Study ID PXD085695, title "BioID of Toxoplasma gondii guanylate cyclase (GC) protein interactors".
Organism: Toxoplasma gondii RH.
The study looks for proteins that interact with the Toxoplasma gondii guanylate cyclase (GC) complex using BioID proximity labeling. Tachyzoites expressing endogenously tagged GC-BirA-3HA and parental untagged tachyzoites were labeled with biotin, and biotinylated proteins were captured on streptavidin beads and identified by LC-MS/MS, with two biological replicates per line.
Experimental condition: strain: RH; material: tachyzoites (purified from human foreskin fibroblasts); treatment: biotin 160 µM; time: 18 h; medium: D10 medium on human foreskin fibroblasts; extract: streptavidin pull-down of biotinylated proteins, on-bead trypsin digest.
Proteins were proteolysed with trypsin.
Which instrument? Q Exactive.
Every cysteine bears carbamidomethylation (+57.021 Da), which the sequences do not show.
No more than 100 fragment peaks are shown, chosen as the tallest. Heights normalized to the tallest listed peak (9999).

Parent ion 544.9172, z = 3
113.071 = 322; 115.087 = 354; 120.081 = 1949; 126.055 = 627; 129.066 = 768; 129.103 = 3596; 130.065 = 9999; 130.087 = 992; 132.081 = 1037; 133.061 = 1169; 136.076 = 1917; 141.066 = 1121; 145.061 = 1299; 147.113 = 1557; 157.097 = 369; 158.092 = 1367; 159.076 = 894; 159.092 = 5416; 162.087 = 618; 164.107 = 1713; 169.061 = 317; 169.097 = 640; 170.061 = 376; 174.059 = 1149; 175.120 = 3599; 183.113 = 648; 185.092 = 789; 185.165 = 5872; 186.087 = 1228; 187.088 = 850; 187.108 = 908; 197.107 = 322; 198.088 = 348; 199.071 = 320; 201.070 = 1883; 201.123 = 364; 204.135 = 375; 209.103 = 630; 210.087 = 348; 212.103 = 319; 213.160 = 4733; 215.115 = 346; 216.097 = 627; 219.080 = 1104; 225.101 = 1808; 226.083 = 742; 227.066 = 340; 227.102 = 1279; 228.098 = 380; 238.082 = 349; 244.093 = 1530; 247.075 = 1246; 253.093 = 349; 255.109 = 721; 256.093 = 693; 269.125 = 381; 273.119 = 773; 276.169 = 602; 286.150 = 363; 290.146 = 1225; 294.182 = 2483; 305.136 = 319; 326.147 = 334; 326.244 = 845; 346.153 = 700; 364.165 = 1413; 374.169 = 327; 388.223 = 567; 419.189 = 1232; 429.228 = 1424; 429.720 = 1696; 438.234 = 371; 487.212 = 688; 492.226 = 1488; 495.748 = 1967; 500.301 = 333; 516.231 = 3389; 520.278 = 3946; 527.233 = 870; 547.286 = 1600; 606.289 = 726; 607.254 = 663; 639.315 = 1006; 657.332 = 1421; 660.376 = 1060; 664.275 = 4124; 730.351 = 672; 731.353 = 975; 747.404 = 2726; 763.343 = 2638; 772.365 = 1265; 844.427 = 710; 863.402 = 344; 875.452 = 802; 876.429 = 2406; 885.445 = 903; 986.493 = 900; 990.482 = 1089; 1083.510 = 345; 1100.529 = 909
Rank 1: MDGTQNTIDHPEFK
P(correct): 0.99
Not ruled out: none
Modifications: none
Monoisotopic mass: 1631.7250 Da
Explained intensity: 19%
Cleavages seen: 9 of 13
Neutral mass: 1631.730 Da
Fragment matches: 120.081 (immonium F) | 129.103 (y_1-18) | 130.087 (y_1-17) | 147.113 (y_1) | 219.080 (a_2) | 247.075 (b_2) | 276.169 (y_2-18) | 294.182 (y_2) | 520.278 (y_4) | 606.289 (y_10-17^2) | 639.315 (y_5-18) | 657.332 (y_5) | 772.365 (y_6) | 885.445 (y_7) | 986.493 (y_8) | 1083.510 (y_9-17) | 1100.529 (y_9)